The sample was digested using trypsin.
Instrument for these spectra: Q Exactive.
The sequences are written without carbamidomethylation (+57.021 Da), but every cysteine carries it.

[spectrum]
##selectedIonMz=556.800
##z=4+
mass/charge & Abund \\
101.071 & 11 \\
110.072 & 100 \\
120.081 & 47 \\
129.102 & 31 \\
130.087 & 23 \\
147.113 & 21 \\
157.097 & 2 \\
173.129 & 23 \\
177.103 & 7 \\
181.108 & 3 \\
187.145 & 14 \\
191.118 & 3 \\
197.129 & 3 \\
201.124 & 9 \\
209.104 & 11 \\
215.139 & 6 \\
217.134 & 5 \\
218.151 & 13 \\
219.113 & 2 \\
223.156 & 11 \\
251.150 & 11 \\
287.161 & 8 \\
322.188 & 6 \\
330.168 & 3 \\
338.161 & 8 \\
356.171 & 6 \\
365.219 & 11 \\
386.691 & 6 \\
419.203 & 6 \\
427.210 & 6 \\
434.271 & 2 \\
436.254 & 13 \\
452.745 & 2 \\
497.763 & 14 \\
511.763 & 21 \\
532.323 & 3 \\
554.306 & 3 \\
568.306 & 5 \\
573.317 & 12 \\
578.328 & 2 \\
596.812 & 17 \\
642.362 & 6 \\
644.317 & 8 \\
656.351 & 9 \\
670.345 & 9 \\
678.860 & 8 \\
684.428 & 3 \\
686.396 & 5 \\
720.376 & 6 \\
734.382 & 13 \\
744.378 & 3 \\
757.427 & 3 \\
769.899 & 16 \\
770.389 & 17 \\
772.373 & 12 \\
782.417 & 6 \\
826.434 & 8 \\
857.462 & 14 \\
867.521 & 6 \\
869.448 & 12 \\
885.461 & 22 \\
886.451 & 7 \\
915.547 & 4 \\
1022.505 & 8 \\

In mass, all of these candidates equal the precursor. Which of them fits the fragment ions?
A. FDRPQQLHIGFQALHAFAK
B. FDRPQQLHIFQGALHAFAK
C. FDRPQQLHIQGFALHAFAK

FDRPQQLHIGFQALHAFAK, candidate A. Matched b and y ion counts: 21 for A, 19 for B and 19 for C.

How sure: very high
Peak identities: 110.072 (imm. H), 120.081 (imm. F), 129.102 (y1-18), 130.087 (y1-17), 885.461 (b7), 511.763 (b8^2), 147.113 (y1), 596.812 (b10^2), 769.899 (b13^2), 857.462 (a7), 436.254 (y4), 734.382 (b12^2), 218.151 (y2), 573.317 (y5), 772.373 (b6), 365.219 (y3), 209.104 (internal HA), 223.156 (internal LH-28), 101.071 (imm. Q), 251.150 (internal LH), 670.345 (b11^2), 201.124 (y2-17), 1022.505 (b8), 287.161 (y5^2), 644.317 (b5), 826.434 (b14^2), 886.451 (b15-17^2), 427.210 (internal HAFA), 782.417 (y14-17^2), 322.188 (internal ALH), 356.171 (internal HAF), 419.203 (b3), 386.691 (b6^2), 568.306 (b9^2), 686.396 (y6), 757.427 (y7), 744.378 (a6), 181.108 (internal HA-28), 191.118 (internal AF-28), 219.113 (internal AF)